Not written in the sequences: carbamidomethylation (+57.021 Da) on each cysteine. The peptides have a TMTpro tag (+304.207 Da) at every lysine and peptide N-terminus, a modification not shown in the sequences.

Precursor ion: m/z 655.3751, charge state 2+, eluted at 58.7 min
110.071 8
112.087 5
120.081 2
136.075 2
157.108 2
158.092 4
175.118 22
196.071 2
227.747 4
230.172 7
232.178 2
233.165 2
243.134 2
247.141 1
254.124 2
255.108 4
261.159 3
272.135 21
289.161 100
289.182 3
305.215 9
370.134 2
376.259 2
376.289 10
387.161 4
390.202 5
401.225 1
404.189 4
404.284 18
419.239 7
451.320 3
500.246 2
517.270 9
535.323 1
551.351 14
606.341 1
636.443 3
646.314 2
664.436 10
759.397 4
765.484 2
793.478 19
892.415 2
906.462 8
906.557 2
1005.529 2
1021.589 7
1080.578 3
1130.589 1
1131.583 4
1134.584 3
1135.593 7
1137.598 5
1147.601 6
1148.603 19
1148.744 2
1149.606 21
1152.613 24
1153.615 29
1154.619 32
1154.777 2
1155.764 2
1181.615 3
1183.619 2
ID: VFLEIDNR - 99%
Molecular formula: C53[13C]7H97N13[15N]2O17; Error: -0.5 ppm; Explained intensity: 57%; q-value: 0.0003; Protein match: Neurogenic locus notch homolog protein 2 (NOTCH2, Q04721); Protein positions: 1623-1630; Organism: Homo sapiens; Order not fixed by the main ion series: none
Labelled peaks:
175.118 y1
289.161 y2
404.189 y3
517.270 y4
646.314 y5
759.397 y6
906.462 y7
404.284 b1
551.351 b2
664.436 b3
793.478 b4
906.557 b5
1021.589 b6
157.108 y1-H2O
158.092 y1-NH3
272.135 y2-NH3
387.161 y3-NH3
500.246 y4-NH3
376.289 a1
636.443 a3
765.484 a4
233.165 FL-CO internal
243.134 LE internal
261.159 FL internal
390.202 FLE internal
112.087 imm. R-NH3
120.081 imm. F
305.215 cleaved tag

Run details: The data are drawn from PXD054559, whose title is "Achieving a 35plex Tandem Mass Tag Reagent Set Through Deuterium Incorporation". Sample species: Homo sapiens. Experimental condition: material: cells. The peptides result from digestion with trypsin. The experiment used HCD for fragmentation.